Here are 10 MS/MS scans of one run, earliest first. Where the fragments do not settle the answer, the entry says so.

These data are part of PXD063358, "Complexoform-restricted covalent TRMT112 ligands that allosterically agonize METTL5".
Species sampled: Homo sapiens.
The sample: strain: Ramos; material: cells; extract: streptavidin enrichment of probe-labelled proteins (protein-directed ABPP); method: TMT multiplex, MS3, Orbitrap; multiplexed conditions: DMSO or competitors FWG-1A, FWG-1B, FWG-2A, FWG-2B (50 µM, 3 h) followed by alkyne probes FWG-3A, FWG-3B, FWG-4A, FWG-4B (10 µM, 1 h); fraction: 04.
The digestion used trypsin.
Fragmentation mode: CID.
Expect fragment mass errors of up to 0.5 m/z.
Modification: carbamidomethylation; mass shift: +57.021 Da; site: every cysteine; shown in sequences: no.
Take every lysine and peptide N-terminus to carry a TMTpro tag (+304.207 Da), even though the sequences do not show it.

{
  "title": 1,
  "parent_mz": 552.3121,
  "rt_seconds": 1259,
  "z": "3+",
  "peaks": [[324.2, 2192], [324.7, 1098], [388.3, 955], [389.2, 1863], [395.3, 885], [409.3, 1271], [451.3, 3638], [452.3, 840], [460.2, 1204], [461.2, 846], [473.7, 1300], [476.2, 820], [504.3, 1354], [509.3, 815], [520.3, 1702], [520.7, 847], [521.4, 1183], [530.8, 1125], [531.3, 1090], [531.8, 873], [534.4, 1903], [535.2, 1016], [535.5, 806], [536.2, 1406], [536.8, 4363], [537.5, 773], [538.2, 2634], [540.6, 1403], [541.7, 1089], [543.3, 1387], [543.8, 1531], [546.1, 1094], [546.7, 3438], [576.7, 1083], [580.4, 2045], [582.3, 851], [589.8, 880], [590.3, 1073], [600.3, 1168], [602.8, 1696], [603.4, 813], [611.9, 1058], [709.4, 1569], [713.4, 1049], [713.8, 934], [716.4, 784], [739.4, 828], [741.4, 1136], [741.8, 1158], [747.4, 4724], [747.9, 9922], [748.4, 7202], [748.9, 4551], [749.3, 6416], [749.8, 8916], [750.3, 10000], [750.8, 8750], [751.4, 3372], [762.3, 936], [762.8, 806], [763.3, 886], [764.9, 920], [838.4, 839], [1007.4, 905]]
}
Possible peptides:
- RINEEEEK, probability 90%
Mods: only the fixed ones
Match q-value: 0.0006
Organism: Homo sapiens
Order taken from the database: R1-E4
Peak identities: 451.3 is y1; 546.7 is precursor-H2O+++; 538.2 is b6++; 580.4 is y2; 602.8 is b7++; 709.4 is y3; 473.7 is b5++; 409.3 is b4++; 452.3 is y1 iso1; 838.4 is y4

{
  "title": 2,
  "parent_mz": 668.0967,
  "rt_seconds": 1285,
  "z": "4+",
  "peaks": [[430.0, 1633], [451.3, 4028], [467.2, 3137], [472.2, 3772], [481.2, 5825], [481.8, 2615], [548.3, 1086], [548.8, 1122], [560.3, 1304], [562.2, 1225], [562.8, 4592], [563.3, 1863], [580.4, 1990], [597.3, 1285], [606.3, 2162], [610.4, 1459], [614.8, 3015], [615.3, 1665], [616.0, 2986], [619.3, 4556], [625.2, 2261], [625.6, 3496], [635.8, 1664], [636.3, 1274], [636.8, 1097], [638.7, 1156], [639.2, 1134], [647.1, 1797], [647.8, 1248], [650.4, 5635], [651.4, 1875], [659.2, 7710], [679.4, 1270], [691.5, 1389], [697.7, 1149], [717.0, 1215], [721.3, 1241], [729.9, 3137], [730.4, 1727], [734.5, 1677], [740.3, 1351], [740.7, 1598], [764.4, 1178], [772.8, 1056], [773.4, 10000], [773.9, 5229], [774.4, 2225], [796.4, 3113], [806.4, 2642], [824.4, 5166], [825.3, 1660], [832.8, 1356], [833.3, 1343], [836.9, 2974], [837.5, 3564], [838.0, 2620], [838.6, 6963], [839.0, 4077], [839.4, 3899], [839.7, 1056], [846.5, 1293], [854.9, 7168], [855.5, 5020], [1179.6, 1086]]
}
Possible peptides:
- SEESSHYSTEKESEK, probability 99%
Mods: only the fixed ones
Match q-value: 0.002
Organism: Homo sapiens
Order taken from the database: S1-E3, E12-S13
Peak identities: 773.4 is y8++; 854.9 is y9++; 650.4 is b3; 824.4 is b5; 562.8 is b7++; 451.3 is y1; 625.6 is b11+++; 729.9 is y7++; 796.4 is y4; 614.8 is y5++; 806.4 is b5-H2O; 606.3 is b8++; 580.4 is y2; 651.4 is b3 iso1; 825.3 is b5 iso1; 679.4 is y6++

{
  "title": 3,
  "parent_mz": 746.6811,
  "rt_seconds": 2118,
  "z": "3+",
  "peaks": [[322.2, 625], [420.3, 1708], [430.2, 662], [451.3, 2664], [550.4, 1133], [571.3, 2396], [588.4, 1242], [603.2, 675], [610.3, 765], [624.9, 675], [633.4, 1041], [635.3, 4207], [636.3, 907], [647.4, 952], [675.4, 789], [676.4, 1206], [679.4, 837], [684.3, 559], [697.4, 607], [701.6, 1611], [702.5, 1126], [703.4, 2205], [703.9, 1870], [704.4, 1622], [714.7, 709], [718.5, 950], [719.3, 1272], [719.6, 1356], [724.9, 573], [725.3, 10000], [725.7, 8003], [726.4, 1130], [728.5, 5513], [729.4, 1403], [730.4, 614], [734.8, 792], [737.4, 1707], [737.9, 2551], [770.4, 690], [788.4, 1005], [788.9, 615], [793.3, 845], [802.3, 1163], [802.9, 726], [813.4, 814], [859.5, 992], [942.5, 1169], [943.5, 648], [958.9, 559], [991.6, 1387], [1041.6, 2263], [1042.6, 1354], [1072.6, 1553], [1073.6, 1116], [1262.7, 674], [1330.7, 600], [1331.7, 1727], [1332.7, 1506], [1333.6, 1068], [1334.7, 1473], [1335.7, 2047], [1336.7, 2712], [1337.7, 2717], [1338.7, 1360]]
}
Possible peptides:
- GIIIM[Oxidation]GEDDDSHPSEM[Oxidation]R, probability 75%
- GIIIMGEDDDSH[Oxidation]PSEM[Oxidation]R, probability 15%
The doubt is over which residue is modified.
Organism: Homo sapiens
Peak identities under the best match: 725.3 is b11-H2O++; 635.3 is y5; 451.3 is y3; 701.6 is b4; 588.4 is b3; 802.3 is b12++; 859.5 is y7; 636.3 is y5 iso1; 430.2 is y7++; 322.2 is y2; 958.9 is b15++

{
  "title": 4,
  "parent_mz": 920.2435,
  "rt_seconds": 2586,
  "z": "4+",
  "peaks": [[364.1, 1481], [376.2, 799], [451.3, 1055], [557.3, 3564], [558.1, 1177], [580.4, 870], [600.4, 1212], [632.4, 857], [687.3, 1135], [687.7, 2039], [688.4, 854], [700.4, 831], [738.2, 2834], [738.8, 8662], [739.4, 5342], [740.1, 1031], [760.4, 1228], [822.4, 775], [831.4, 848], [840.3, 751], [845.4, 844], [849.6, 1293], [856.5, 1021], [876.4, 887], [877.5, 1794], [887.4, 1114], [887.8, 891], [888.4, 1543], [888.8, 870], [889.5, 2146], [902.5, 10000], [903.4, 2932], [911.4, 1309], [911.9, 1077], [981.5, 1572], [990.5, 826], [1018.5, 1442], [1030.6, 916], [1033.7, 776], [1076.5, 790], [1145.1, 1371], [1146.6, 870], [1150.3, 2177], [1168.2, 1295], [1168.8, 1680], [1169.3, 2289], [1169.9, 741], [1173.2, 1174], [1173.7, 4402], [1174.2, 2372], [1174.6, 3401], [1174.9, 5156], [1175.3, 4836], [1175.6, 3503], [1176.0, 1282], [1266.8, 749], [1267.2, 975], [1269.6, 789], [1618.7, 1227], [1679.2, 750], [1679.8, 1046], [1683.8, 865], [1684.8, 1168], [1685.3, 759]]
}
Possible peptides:
- AQQQEEQGSVNDVKEEEKEEK, probability 90%
Mods: only the fixed ones
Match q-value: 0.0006
Organism: Homo sapiens
Order taken from the database: G8-V10, N11-D12, V13-E15, K18-E19
Peak identities: 1175.6 is a8; 889.5 is b5; 1018.5 is b6; 1145.1 is y11++; 760.4 is b4; 1618.7 is b12; 451.3 is y1; 1267.2 is y14++; 1030.6 is y9++; 887.8 is y15+++; 1146.6 is b7; 580.4 is y2; 632.4 is b3; 700.4 is y6++; 990.5 is a6 or b18+++; 376.2 is b1; 1269.6 is b17++; 1033.7 is b19+++

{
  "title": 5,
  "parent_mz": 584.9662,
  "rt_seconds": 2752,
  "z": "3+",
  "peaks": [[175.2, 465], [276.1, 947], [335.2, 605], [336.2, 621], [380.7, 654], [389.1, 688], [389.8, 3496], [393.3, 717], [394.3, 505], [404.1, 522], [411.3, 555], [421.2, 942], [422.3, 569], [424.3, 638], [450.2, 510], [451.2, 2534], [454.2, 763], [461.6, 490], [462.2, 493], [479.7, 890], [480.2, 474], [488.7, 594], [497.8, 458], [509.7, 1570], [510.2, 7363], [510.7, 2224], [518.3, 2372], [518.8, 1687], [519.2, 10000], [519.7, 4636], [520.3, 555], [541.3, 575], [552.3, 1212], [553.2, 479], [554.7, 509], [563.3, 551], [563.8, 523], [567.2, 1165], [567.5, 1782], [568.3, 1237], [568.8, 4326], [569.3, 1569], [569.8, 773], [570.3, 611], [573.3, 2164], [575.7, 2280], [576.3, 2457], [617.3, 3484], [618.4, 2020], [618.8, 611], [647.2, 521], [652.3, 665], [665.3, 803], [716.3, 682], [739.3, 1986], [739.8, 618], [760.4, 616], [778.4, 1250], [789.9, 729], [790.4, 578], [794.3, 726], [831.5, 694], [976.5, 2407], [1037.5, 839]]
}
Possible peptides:
- SCIEQDVVNQTR, probability 90%
Mods: only the fixed ones
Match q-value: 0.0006
Organism: Homo sapiens
Order taken from the database: S1-C2
Peak identities: 519.2 is b6++; 510.2 is b6-H2O++; 568.8 is b7++; 617.3 is y5; 518.3 is y4; 739.3 is b10++; 552.3 is b2; 276.1 is y2; 1037.5 is b6; 665.3 is b3; 789.9 is b11++; 794.3 is b4; 831.5 is y7; 716.3 is y6; 404.1 is y3; 647.2 is b3-H2O; 553.2 is b2 iso1; 480.2 is y8++; 175.2 is y1

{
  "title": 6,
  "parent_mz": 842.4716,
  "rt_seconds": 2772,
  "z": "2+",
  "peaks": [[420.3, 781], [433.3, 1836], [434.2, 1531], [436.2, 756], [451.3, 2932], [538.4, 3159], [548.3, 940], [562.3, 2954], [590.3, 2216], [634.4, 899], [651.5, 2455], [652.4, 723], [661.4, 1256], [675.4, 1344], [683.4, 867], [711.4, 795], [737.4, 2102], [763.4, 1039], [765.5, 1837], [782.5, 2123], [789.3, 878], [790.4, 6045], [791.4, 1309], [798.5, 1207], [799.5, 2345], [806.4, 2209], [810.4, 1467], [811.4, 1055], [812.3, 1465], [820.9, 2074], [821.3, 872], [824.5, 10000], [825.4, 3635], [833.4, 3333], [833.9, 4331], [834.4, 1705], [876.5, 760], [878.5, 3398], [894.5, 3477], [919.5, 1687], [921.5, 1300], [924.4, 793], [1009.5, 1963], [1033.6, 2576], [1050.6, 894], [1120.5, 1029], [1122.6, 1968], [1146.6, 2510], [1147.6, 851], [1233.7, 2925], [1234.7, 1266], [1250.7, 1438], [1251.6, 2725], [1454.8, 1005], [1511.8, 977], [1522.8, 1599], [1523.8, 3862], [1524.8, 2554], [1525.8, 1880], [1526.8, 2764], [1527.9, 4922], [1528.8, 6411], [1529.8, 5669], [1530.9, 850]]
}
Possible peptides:
- QELDENISK, probability 99%
Mods: only the fixed ones
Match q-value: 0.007
Organism: Homo sapiens
Order taken from the database: none
Peak identities: 790.4 is b4; 833.9 is precursor-H2O++; 894.5 is y5; 538.4 is y2; 562.3 is b2; 451.3 is y1; 1233.7 is b8; 1251.6 is y8; 1033.6 is b6; 1146.6 is b7; 651.5 is y3; 1122.6 is y7; 1009.5 is y6; 765.5 is y4; 433.3 is b1; 919.5 is b5; 675.4 is b3; 791.4 is b4 iso1; 1147.6 is b7 iso1; 876.5 is y5-H2O; 652.4 is y3 iso1

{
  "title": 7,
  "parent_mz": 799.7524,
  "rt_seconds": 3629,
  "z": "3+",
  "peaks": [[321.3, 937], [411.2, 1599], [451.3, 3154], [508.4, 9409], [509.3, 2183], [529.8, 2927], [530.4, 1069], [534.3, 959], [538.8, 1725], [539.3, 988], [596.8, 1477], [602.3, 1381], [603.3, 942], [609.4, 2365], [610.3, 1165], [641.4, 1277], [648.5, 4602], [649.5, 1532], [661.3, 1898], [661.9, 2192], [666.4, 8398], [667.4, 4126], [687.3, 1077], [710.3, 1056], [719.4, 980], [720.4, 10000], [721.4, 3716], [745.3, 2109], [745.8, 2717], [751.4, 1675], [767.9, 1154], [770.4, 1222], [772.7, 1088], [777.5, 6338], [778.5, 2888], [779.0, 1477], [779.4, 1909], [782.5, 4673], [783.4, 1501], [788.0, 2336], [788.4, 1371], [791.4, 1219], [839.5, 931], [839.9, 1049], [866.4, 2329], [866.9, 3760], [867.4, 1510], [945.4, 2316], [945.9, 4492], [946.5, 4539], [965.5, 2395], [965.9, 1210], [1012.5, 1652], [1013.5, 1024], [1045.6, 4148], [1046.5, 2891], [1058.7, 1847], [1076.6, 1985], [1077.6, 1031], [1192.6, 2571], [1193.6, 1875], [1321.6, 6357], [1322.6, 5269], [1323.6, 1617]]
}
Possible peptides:
- GATGEPEVM[Oxidation]EPALEGTGK, probability 99%
Mods: oxidation on M9
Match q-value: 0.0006
Organism: Homo sapiens
Order taken from the database: G1-T3, G4-E5, L13-E14
Peak identities: 720.4 is b5; 508.4 is y2; 666.4 is y4; 1321.6 is b10; 777.5 is y5-H2O; 1322.6 is b10 iso1; 946.5 is b7; 945.9 is b16++; 1045.6 is b8; 667.4 is y4 iso1; 866.9 is b14++; 721.4 is b5 iso1; 451.3 is y1; 1046.5 is b8 iso1; 745.8 is b12++; 1192.6 is b9; 609.4 is y3; 509.3 is y2 iso1; 1076.6 is y8; 661.3 is b10++; 1193.6 is b9 iso1; 1058.7 is y8-H2O; 538.8 is y8++; 596.8 is b9++; 791.4 is y12++; 610.3 is y3 iso1; 710.3 is b11++; 1077.6 is y8 iso1; 534.3 is b3; 839.5 is y13++

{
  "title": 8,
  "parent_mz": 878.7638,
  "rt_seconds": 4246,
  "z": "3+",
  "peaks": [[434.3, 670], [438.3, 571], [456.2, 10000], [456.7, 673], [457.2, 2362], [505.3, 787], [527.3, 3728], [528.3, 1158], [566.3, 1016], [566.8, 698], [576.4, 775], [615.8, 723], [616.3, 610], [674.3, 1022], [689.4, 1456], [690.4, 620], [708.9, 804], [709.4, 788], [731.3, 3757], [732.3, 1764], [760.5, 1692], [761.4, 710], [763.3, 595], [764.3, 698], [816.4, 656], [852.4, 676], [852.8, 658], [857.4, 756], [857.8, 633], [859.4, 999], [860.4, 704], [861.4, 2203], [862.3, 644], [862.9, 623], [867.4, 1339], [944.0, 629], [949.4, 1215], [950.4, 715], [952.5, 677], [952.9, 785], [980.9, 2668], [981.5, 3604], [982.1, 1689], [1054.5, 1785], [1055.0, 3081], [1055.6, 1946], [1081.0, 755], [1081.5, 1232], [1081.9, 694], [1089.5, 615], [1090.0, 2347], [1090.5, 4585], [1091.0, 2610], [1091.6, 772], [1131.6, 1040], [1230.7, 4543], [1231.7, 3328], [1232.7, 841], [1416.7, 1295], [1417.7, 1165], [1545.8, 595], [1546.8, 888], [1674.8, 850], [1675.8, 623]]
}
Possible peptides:
- EAALANQEVWEETQGM[Oxidation]APPSR, probability 99%
Mods: oxidation on M16
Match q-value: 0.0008
Organism: Homo sapiens
Order taken from the database: N6-E8, V9-W10, P18-R21
Peak identities: 456.2 is y4; 1090.5 is b17++; 1230.7 is b9 or b20++; 731.3 is y7; 527.3 is y5; 981.5 is b15++; 1054.5 is b16++; 732.3 is y7 iso1; 760.5 is b5; 689.4 is b4; 1416.7 is b10; 1417.7 is b10 iso1; 528.3 is y5 iso1; 1131.6 is b8; 674.3 is y6; 566.3 is b8++; 859.4 is y8; 1674.8 is b12; 708.9 is b10++; 505.3 is b2; 576.4 is b3; 857.4 is b6-NH3; 1081.0 is b17-H2O++; 761.4 is b5 iso1; 860.4 is y8 iso1; 764.3 is b11-H2O++; 952.5 is b14++; 434.3 is b1; 1675.8 is b12 iso1; 690.4 is b4 iso1; 1089.5 is y10; 1545.8 is b11; 438.3 is y4-H2O

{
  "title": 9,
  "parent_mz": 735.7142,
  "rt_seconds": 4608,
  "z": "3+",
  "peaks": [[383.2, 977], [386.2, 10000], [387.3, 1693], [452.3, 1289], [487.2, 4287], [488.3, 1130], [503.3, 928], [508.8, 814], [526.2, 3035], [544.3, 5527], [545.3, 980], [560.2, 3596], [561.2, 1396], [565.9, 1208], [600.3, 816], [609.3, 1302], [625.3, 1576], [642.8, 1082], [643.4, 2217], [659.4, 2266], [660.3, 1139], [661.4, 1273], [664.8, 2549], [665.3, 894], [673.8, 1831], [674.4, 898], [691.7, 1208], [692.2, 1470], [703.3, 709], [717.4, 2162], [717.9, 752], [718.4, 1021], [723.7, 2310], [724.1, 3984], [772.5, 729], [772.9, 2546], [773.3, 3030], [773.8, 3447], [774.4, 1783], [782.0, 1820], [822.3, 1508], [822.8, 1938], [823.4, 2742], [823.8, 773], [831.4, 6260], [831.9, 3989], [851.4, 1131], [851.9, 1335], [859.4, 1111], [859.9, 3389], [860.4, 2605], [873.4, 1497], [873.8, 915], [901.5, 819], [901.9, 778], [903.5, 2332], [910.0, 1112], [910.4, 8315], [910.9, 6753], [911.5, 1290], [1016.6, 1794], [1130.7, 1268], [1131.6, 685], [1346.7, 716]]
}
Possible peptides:
- DLQLELNSESEVGTPGGR, probability 99%
Mods: only the fixed ones
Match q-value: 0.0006
Organism: Homo sapiens
Order taken from the database: D1-Q3, L4-E5, S8-E9, P15-R18
Peak identities: 386.2 is y4; 910.4 is b14++; 831.4 is b12++; 544.3 is y6; 487.2 is y5; 859.9 is b13++; 664.8 is b9-H2O++; 772.9 is y15++ or b11-H2O++; 903.5 is b5; 643.4 is y7; 717.4 is b10++; 673.8 is b9++; 782.0 is b11++; 1016.6 is b6; 387.3 is y4 iso1; 625.3 is y7-H2O; 661.4 is b3; 1130.7 is b7; 488.3 is y5 iso1; 859.4 is y9; 545.3 is y6 iso1; 901.5 is b14-H2O++; 772.5 is y8; 1346.7 is b9; 1131.6 is b7 iso1

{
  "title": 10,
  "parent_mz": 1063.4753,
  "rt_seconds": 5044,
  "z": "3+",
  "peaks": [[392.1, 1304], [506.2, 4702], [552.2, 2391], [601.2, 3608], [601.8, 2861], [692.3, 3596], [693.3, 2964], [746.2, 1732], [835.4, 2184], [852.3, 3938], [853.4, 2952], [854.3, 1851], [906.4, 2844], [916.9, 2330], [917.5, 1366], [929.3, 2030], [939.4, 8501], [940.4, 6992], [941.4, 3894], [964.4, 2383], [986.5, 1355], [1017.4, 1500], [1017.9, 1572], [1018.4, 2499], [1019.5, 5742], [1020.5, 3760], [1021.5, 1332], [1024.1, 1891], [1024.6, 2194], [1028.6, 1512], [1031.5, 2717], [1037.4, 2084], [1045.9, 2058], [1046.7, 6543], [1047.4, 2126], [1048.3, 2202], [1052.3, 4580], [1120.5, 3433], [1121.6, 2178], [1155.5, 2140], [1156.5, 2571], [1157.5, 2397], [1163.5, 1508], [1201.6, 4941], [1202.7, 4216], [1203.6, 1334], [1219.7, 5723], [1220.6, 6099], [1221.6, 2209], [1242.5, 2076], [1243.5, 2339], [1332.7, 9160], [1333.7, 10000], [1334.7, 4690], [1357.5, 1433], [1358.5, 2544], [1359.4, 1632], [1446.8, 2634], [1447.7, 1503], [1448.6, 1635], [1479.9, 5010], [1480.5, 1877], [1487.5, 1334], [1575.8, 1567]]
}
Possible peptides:
- QASEDALTVINQQEDSSESCWNCGR, probability 99%
Mods: only the fixed ones
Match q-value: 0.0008
Organism: Homo sapiens
Order taken from the database: Q1-D5, Q12-E14, S17-E18, C23-R25
Peak identities: 1332.7 is b10; 939.4 is y7; 1019.5 is b7; 1219.7 is b9; 1201.6 is b9-H2O; 506.2 is y4; 1052.3 is b17-H2O++; 1202.7 is b9-H2O iso1; 852.3 is y6; 1020.5 is b7 iso1; 692.3 is y5; 1120.5 is b8; 906.4 is b6; 1446.8 is b11; 916.9 is b14++; 835.4 is b5; 1121.6 is b8 iso1; 1155.5 is y9; 1242.5 is y10; 929.3 is y15++; 1017.9 is b16++; 1447.7 is b11 iso1; 1357.5 is y11; 392.1 is y3